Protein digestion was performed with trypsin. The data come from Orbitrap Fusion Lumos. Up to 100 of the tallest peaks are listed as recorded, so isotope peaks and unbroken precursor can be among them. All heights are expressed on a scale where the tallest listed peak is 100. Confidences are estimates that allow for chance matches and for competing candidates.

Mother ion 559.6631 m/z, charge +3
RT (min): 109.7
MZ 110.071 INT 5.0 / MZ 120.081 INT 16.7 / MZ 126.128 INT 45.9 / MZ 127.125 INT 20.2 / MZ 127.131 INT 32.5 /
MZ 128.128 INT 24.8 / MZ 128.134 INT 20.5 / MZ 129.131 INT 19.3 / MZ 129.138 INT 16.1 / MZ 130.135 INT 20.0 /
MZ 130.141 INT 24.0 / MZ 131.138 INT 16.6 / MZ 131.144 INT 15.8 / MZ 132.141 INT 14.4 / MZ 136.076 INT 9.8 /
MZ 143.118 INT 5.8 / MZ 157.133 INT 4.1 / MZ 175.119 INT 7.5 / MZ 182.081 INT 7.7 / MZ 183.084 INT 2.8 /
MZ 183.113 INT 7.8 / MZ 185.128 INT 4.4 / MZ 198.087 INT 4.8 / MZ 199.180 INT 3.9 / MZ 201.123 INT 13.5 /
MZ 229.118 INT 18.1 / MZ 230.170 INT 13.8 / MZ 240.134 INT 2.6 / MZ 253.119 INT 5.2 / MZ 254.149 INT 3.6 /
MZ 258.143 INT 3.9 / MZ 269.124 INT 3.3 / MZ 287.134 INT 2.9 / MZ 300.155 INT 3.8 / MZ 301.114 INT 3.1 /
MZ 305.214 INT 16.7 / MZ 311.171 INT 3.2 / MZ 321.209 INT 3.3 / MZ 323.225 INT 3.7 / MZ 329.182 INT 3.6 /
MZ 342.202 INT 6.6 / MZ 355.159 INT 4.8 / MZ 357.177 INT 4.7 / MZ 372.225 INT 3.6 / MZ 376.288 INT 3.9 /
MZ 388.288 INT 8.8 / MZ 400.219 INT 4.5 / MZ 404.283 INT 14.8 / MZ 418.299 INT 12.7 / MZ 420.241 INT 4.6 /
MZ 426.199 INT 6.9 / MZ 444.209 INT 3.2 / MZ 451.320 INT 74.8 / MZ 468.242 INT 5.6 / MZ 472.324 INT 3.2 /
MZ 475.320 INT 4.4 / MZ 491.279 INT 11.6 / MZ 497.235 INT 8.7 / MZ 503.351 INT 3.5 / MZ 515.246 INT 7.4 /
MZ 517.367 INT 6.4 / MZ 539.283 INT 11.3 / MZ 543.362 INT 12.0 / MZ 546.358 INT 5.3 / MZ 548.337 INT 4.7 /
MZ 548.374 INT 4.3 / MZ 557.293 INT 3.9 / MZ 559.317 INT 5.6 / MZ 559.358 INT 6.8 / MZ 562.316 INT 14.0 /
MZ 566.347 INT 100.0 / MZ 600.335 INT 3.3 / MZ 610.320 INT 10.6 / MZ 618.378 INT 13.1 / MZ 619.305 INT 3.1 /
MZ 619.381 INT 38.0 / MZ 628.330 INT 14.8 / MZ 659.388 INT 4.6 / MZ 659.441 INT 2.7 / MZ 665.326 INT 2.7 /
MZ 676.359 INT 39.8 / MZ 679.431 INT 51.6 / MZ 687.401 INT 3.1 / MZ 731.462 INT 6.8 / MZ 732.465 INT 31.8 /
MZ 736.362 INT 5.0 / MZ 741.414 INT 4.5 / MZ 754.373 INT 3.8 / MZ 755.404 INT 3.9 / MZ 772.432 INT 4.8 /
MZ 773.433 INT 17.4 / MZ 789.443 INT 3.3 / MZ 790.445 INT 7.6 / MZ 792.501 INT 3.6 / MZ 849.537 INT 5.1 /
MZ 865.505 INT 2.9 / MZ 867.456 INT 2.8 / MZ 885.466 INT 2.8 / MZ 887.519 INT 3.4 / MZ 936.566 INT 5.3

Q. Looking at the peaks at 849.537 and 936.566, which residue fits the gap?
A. They sit 87.029 apart, and that matches serine (S) (residue mass 87.032).

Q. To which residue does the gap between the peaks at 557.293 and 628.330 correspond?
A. The step is 71.037; alanine (A) has residue mass 71.037 and matches it.

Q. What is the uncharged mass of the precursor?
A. Result 1675.967 Da; calc: (m/z − 1.00728) × 3.

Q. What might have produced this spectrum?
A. IDLAGSALSGILDK[+304.2071]
Match confidence: 0.99

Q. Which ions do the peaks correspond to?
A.
y2+ 566.347
y1+ 451.320
y3+ 679.431
tag reporter 126.128
tag reporter 127.131
tag reporter 128.128
tag reporter 130.141
tag reporter 128.134
tag reporter 127.125
tag reporter 130.135
tag reporter 129.131
b2+ 229.118
cleaved tag 305.214
tag reporter 131.138
tag reporter 129.138
tag reporter 131.144
b7+ 628.330
tag reporter 132.141
a2+ 201.123
b6-H2O+ 539.283
b7-H2O+ 610.320
b3+ 342.202
y6+ 936.566
y5+ 849.537
y2-H2O+ 548.337
int(DLAG) 357.177
y11-H2O++ 659.388
b8+ 741.414
int(LA) 185.128
int(LA-CO) 157.133
int(LSG) 258.143
b6+ 557.293
int(DLA) 300.155
int(LAGS) 329.182
a7+ 600.335
int(AGSA) 287.134
b10+ 885.466
b10-H2O+ 867.456
int(LSG-H2O) 240.134

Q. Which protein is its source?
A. SH3 domain-containing kinase-binding protein 1 (Sh3kbp1, Q8R550), residues 483 to 496.